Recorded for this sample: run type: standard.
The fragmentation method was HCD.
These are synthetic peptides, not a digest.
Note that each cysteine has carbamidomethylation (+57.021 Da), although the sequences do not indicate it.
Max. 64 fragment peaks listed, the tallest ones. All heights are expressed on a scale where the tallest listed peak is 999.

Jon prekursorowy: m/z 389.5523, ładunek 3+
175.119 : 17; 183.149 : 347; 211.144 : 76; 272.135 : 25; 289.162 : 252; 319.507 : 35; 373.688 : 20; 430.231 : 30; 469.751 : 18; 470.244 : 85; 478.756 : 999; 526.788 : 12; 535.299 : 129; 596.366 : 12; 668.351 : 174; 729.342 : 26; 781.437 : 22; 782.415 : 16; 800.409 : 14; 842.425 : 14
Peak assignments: y1 = 175.119; y2 = 289.162; y5++ = 373.688; y6++ = 430.231; y7++ = 478.756; y7+++ = 319.507; y8++ = 535.299; b2 = 211.144; y2-NH3 = 272.135; y5-NH3 = 729.342; y6-NH3 = 842.425; y7-H2O++ = 469.751; y7-NH3++ = 470.244; y8-NH3++ = 526.788; a2 = 183.149; int PLWRD = 668.351
Shortlist:
  PLPLWRDNR [0.99]
Molecular formula: C53H83N17O13; Bond coverage: 6 of 8; Order not fixed by the main ion series: W5-D7